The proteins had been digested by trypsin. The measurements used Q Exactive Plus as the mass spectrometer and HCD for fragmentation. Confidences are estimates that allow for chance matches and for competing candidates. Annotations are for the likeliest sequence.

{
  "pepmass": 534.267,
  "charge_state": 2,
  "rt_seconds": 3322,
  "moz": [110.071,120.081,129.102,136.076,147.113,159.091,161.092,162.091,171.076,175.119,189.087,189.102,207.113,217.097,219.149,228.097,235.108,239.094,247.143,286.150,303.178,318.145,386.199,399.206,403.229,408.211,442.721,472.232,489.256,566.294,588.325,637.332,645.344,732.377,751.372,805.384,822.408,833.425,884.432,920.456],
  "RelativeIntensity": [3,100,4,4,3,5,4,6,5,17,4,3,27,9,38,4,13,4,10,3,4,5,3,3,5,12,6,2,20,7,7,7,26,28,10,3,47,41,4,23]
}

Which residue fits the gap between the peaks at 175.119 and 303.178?
The residue matching the gap of 128.059 is glutamine (Q), residue mass 128.059.

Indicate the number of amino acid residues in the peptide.
The peptide is 9 residues long.

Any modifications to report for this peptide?
No, nothing to report.

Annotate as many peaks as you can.
175.12 y1, 303.18 y2, 489.26 y3, 588.33 y4, 645.34 y5, 732.38 y6, 833.43 y7, 920.46 y8, 235.11 b2, 286.15 y2-17, 472.23 y3-17, 408.21 y7-18^2, 217.10 b2-18, 318.15 b3-18, 207.11 a2, 161.09 ST-28 internal, 171.08 ST-18 internal, 189.09 ST internal, 120.08 immonium F, 159.09 immonium W

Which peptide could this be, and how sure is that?
FSTSGVWQR, probability 99%

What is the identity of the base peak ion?
m/z 120.081 is due to immonium F, that is, the immonium ion of phenylalanine.

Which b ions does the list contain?
b2.

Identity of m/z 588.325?
The peak at m/z 588.325 belongs to y4, i.e. the last 4 residues (VWQR), charge 1+.